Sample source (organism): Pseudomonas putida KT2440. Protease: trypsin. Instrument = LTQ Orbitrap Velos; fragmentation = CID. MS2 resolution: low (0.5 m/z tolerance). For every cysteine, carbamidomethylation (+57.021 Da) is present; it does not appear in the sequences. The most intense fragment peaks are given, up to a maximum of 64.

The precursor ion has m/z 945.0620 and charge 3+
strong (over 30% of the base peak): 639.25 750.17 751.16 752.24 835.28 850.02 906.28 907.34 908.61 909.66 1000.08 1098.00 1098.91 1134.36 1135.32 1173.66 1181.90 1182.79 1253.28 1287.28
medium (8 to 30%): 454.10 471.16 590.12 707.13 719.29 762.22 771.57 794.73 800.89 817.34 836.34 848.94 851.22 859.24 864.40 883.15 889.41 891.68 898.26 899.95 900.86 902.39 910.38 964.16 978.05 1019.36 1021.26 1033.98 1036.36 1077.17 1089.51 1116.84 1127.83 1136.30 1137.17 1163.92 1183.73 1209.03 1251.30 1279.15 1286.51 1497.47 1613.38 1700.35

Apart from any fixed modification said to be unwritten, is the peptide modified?
No reportable modification.

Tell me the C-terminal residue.
K, that is, lysine.

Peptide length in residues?
27 residues long.

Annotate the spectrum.
590.12 -> y5, 750.17 -> y6 +C, 906.28 -> y8 +GV, 1021.26 -> y9 +D, 1135.32 -> y10 +N, 899.95 -> y16²⁺, 1000.08 -> y18²⁺ +AE, 1098.00 -> y20²⁺ +PV, 1181.90 -> y22²⁺ +PA, 1253.28 -> y24²⁺ +AA, 471.16 -> b5, 639.25 -> b7 +PA, 835.28 -> b9 +PV, 1134.36 -> b12 +AEV, 1286.51 -> b25²⁺, 719.29 -> b8-NH3, 817.34 -> b9-H2O, 850.02 -> b17²⁺ or y15²⁺, 964.16 -> y17²⁺ or b19²⁺, 836.34 -> b9 isotope, 907.34 -> y8 isotope, 1136.30 -> y10 isotope

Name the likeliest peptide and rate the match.
QAEAAPAPVAEVCSDSDNDGVCDNVDK [0.99]

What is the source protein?
Outer membrane porin F (oprF, Q88L46), residues 182 to 208.